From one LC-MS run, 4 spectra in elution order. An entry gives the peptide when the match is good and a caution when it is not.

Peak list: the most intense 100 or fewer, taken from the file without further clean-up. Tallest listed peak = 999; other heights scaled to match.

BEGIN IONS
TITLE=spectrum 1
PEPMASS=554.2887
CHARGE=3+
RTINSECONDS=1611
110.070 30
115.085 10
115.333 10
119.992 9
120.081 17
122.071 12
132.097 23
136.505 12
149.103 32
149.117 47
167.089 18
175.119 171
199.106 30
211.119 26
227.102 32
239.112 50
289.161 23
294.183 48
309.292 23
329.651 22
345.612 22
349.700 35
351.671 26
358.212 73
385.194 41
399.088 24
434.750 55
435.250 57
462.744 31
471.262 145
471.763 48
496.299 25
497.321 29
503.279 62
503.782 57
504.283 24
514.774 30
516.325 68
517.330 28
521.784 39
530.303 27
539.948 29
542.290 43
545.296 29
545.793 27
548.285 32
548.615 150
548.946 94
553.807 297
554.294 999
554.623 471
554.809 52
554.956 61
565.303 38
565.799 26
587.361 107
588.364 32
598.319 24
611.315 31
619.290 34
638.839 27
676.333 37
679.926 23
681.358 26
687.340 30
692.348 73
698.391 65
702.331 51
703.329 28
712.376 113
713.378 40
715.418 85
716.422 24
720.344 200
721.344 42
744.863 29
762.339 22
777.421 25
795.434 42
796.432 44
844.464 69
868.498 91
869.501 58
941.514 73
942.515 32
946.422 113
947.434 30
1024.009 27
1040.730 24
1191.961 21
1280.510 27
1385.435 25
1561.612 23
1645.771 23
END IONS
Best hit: NNRFSTPEQAAK[+28.0313]NR
Assignment confidence: 90%
Molecular formula: C69H113N25O23
Bonds covered: 10 of 13
Fragment annotation:
  175.12 y1
  289.16 y2
  516.33 y4
  587.36 y5
  294.18 y5++
  715.42 y6
  358.21 y6++
  844.46 y7
  941.51 y8
  471.26 y8++
  521.78 y9++
  565.30 y10++
  638.84 y11++
  385.19 b3
  619.29 b5
  720.34 b6
  946.42 b8
  698.39 y6-NH3
  349.70 y6-NH3++
  462.74 y8-NH3++
  702.33 b6-H2O
  351.67 b6-H2O++
  692.35 a6
  548.29 precursor-H2O+++
  548.62 precursor-NH3+++
  199.11 internal-TP
  227.10 internal-PE
  120.08 imm(F)
  471.76 y8++ 13C
  517.33 y4 13C
  548.95 precursor-NH3+++ 13C
  565.80 y10++ 13C
  588.36 y5 13C
  703.33 b6-H2O 13C
  716.42 y6 13C
  721.34 b6 13C
  942.52 y8 13C
  947.43 b8 13C

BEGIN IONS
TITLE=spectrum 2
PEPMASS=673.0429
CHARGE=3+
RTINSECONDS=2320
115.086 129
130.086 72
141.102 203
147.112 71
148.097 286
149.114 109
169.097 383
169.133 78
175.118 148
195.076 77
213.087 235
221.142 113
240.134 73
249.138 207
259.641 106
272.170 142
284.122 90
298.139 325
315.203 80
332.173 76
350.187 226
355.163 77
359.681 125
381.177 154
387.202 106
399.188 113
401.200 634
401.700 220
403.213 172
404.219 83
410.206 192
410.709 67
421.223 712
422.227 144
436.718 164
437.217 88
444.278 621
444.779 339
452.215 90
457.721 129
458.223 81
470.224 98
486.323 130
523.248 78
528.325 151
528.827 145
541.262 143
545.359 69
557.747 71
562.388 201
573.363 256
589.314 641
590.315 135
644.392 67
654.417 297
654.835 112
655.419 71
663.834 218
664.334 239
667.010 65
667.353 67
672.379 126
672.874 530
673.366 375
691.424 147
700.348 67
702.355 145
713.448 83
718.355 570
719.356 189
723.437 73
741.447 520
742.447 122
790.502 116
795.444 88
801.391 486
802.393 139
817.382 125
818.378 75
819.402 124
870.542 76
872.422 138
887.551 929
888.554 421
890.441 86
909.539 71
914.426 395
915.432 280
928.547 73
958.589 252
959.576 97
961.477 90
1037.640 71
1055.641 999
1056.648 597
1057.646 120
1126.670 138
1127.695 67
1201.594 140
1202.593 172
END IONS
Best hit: not identified

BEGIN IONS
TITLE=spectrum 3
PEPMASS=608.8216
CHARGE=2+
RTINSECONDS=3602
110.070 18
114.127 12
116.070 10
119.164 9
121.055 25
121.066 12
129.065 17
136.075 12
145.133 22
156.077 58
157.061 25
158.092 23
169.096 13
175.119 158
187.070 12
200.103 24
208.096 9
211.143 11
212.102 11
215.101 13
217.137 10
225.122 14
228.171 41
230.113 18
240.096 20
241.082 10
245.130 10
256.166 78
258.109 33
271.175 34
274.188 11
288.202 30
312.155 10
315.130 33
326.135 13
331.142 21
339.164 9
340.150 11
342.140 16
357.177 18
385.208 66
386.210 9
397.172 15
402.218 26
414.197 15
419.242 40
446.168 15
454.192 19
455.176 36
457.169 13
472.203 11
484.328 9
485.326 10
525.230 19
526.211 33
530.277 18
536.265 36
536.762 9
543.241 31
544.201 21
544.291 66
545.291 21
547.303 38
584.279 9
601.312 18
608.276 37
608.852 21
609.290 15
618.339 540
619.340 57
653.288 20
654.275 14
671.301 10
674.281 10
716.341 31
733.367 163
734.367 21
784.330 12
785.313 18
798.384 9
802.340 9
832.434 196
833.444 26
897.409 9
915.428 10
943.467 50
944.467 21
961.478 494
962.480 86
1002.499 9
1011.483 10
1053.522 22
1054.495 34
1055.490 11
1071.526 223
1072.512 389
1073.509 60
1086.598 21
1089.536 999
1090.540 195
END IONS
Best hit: not identified

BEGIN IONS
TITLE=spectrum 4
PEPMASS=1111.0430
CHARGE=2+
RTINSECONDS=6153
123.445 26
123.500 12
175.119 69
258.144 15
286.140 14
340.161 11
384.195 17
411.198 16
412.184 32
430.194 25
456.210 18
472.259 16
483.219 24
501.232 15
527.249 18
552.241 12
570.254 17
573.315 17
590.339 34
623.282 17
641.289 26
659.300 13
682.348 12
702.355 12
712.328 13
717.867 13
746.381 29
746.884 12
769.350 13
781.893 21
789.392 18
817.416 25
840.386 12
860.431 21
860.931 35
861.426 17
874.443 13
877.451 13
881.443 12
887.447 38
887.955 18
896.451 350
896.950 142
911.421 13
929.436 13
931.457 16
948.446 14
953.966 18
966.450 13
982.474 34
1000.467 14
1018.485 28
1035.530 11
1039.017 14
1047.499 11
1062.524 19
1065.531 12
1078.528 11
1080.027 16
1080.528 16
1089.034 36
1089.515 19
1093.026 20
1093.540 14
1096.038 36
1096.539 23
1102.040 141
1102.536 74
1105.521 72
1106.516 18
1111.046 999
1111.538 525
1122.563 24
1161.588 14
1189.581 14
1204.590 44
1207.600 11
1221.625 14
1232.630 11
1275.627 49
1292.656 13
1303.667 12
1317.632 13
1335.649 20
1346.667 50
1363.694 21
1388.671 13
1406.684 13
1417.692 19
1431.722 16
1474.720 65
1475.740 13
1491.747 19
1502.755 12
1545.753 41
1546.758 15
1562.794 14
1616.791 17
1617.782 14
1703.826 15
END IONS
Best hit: SGLGDASAAGAAAVSSAASETGTRR
Assignment confidence: 99%
Molecular formula: C87H149N31O37
Bonds covered: 17 of 24
Fragment annotation:
  175.12 y1
  590.34 y5
  877.45 y8
  1035.53 y10
  1122.56 y11
  1221.63 y12
  1292.66 y13
  1363.69 y14
  682.35 y14++
  717.87 y15++
  1491.75 y16
  746.38 y16++
  1562.79 y17
  781.89 y17++
  817.42 y18++
  860.93 y19++
  896.45 y20++
  953.97 y21++
  982.47 y22++
  1039.02 y23++
  258.14 b3
  430.19 b5
  501.23 b6
  659.30 b8
  929.44 b12
  1000.47 b13
  472.26 y4-NH3
  573.32 y5-NH3
  702.36 y6-NH3
  789.39 y7-NH3
  860.43 y8-NH3
  931.46 y9-NH3
  1018.49 y10-NH3
  1105.52 y11-NH3
  1204.59 y12-NH3
  1275.63 y13-NH3
  1346.67 y14-NH3
  1417.69 y15-NH3
  1474.72 y16-NH3
  1545.75 y17-NH3
  1616.79 y18-NH3
  1703.83 y19-NH3
  887.45 y20-H2O++
  412.18 b5-H2O
  483.22 b6-H2O
  570.25 b7-H2O
  641.29 b8-H2O
  712.33 b9-H2O
  769.35 b10-H2O
  840.39 b11-H2O
  911.42 b12-H2O
  1102.04 precursor-H2O++
  1111.05 precursor++
  286.14 internal-LGD
  746.88 y16++ 13C
  861.43 y19++ 13C
  887.96 y20-H2O++ 13C
  896.95 y20++ 13C
  1102.54 precursor-H2O++ 13C
  1106.52 y11-NH3 13C
  1546.76 y17-NH3 13C
  1617.78 y18-NH3 13C

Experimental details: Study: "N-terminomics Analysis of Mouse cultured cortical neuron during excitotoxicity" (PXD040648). This one is from Mus musculus. Protein digestion was performed with trypsin. Acquired on LTQ Orbitrap with HCD.